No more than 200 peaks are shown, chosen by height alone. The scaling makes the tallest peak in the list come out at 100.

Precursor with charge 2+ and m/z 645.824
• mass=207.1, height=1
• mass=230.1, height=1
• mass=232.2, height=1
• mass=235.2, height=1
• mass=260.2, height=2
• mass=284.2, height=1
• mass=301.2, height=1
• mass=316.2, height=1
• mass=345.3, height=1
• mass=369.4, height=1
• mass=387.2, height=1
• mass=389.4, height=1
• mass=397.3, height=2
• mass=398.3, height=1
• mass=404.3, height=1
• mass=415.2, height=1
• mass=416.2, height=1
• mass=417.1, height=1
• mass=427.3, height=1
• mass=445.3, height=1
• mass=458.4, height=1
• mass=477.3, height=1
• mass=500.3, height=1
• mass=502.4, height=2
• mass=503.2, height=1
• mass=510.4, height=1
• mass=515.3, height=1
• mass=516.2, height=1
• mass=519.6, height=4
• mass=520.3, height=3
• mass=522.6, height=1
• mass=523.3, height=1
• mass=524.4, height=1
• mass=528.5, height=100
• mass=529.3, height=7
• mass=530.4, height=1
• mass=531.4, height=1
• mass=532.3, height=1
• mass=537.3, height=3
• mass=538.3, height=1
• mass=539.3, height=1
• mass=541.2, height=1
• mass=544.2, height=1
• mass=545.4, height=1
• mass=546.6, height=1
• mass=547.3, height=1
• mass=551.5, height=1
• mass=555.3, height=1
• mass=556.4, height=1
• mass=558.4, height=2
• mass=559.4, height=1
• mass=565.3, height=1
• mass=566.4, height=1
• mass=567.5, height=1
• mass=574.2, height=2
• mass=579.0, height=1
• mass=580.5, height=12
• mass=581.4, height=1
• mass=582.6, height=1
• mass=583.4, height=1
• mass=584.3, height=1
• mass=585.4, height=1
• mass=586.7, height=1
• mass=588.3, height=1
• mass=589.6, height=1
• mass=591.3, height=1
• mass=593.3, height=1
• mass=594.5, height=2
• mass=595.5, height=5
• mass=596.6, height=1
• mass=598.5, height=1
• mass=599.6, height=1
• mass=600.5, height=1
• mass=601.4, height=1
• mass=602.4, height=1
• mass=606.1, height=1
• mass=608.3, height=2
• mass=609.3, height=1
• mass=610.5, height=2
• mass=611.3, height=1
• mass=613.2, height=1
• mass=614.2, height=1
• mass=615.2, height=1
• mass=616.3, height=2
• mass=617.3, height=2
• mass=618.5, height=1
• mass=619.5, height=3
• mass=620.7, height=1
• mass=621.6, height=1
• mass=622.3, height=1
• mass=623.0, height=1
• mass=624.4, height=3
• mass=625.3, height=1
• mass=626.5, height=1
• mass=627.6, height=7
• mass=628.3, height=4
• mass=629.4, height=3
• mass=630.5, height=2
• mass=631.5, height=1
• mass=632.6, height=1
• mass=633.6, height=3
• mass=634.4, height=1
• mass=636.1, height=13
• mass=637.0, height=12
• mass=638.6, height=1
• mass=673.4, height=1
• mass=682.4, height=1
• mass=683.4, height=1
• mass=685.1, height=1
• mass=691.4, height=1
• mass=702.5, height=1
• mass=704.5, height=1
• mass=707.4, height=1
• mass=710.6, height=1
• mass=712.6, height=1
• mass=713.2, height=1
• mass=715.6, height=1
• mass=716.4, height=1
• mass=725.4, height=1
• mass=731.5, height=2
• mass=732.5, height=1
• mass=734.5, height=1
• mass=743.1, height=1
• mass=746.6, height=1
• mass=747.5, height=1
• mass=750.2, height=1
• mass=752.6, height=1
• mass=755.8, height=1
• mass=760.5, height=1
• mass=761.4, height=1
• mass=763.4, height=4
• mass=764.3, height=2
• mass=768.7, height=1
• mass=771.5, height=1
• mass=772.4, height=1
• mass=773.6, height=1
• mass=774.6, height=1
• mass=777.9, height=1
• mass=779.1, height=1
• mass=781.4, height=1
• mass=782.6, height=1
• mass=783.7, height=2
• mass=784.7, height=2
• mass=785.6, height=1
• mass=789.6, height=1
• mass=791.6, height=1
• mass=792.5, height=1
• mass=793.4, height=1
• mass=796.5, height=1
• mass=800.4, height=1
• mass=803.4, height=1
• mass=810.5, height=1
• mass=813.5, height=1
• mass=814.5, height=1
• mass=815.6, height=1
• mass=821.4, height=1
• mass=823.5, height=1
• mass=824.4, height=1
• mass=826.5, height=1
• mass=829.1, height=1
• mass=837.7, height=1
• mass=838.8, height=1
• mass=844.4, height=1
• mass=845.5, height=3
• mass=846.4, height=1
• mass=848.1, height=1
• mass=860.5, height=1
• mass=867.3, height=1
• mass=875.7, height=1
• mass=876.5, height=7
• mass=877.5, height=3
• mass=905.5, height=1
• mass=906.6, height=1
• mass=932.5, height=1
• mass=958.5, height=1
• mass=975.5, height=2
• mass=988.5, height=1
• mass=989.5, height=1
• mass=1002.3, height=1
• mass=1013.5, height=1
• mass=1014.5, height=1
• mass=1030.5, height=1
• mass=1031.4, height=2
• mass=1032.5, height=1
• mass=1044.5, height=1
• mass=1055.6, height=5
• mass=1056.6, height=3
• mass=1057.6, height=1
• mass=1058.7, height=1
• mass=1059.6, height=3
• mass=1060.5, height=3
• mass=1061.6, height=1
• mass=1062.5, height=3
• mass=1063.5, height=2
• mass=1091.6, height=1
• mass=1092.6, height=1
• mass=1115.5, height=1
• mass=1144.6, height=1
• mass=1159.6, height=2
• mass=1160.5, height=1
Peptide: MPSVLNEMEIK 0.99
PTMs: none
Theoretical neutral mass: 1289.6359 Da
Bond coverage: 5 of 10
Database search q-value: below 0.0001
Observed mass: 1289.633 Da
Residues the ladder does not order: S3-V4, N6-E7, M8-K11
Identified fragments: 520.3 y4, 528.5 b5, 529.3 b5 isotope, 580.5 y10^2, 624.4 b6-H2O, 625.3 b6-H2O isotope, 763.4 y6, 764.3 y6 isotope, 876.5 y7, 877.5 y7 isotope, 1062.5 y9, 1063.5 y9 isotope, 1159.6 y10, 1160.5 y10 isotope

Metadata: Species of origin: Magallana gigas. Sample details: material: gill mitochondria; extract: phosphoprotein-enriched mitochondrial proteins. Enzyme: trypsin. MS2 resolution: low (0.5 m/z tolerance).